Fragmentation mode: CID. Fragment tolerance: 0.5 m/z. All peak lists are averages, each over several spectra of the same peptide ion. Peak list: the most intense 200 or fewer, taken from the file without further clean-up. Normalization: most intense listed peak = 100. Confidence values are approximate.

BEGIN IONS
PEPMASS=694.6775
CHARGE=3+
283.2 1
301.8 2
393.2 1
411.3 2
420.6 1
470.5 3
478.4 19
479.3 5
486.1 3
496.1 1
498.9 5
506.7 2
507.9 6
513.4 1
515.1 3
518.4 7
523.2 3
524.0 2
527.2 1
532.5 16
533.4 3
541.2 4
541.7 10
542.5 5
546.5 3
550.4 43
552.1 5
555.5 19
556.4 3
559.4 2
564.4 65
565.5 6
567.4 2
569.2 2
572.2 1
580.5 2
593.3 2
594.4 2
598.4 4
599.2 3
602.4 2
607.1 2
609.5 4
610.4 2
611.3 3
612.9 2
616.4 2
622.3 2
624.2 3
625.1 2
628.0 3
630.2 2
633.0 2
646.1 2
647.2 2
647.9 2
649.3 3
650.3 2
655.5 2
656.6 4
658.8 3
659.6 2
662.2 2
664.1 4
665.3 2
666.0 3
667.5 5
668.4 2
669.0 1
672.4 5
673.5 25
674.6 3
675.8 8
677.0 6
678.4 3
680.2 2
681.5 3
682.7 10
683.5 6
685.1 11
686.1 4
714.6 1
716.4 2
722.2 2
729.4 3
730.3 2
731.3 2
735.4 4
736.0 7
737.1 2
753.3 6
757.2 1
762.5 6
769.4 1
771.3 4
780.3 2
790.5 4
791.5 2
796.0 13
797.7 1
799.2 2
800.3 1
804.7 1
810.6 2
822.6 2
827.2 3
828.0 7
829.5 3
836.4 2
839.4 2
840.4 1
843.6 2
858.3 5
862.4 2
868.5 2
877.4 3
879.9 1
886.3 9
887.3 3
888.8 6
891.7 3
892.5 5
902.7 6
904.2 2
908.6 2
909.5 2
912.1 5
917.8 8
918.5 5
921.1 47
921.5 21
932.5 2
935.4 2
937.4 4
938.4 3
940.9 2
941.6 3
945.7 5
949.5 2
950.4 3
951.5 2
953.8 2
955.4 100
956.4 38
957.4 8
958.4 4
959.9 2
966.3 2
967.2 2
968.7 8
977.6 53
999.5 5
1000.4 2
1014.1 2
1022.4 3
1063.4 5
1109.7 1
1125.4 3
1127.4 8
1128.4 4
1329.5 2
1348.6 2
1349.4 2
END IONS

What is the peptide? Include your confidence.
{"KISVMGHGM[Oxidation]GIPSC[Carbamidomethyl]SIYTK": "high, 99%"}

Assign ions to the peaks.
955.4 (y(8)), 564.4 (b(11)(2+)), 977.6 (y(18)(2+)), 921.1 (y(17)(2+)), 956.4 (y(8) 13C), 555.5 (b(11)-H2O(2+)), 478.4 (y(8)(2+)), 1127.4 (b(11)), 858.3 (y(7)), 1128.4 (b(11) 13C), 771.3 (y(6)), 611.3 (y(5)), 1329.5 (y(12)), 616.4 (b(6))

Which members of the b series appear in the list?
b6 and b11.

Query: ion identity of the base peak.
Ion: y(8). m/z: 955.4. Corresponds to the last 8 residues (PSCSIYTK), charge 1+.

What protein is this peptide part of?
Purine nucleoside phosphorylase DeoD-type (deoD, P0ABP8), residues 57 to 75.